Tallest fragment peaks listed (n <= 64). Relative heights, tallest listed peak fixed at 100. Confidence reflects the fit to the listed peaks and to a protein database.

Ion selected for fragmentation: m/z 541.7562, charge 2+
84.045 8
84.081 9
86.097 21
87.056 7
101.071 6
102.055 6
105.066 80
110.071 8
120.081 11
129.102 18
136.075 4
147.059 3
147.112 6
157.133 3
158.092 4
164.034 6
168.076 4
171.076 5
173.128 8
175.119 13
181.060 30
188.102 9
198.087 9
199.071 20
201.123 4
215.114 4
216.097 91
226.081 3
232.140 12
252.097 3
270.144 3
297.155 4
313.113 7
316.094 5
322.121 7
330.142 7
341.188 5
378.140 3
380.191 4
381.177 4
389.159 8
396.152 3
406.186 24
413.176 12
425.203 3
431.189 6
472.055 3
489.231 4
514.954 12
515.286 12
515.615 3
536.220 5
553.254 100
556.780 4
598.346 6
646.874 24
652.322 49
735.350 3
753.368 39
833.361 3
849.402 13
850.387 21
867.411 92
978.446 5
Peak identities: y1 +R 175.119, y2 +G 232.140, y3 +C[Propionamide] 406.186, y4 +F 553.254, y5 +V 652.322, y6 +T 753.368, y7 +N 867.411, b2 +SQ 216.097, b3 +N 330.142, b4 +T 431.189, y1-NH3 158.092, y2-NH3 215.114, y3-NH3 389.159, y7-H2O 849.402, y7-NH3 850.387, y7-H2O++ 425.203, y8-NH3 978.446, y8-H2O++ 489.231, b2-H2O 198.087, b2-NH3 199.071, b3-NH3 313.113, b4-H2O 413.176, b7-H2O 833.361, a2 188.102, int. TV-CO 173.128, int. TV 201.123, int. FC[Propionamide] 322.121, immonium Q-NH3 84.045, immonium N 87.056, immonium Q 101.071, immonium F 120.081
Peptide candidates:
- SQNTVFC[Propionamide]GR: strong, 90%
PTMs: propionamide on C7
Chemical formula: C44H71N15O15S
Precursor error: +0.3 ppm
Explained intensity: 66%
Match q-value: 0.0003
Protein's organism: Mus musculus
Observed mass: 1081.498 Da

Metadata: Organism: Mus musculus. Anti-Anks3 immunoprecipitation with Protein G magnetic beads; SDS-PAGE, 75 kDa band excised, in-gel reduction, alkylation and trypsin digestion; nanoACQUITY C18 nanoLC, Orbitrap HCD MS/MS, label-free quantitation, triplicate injections. enzyme=trypsin. The data come from Q Exactive Plus.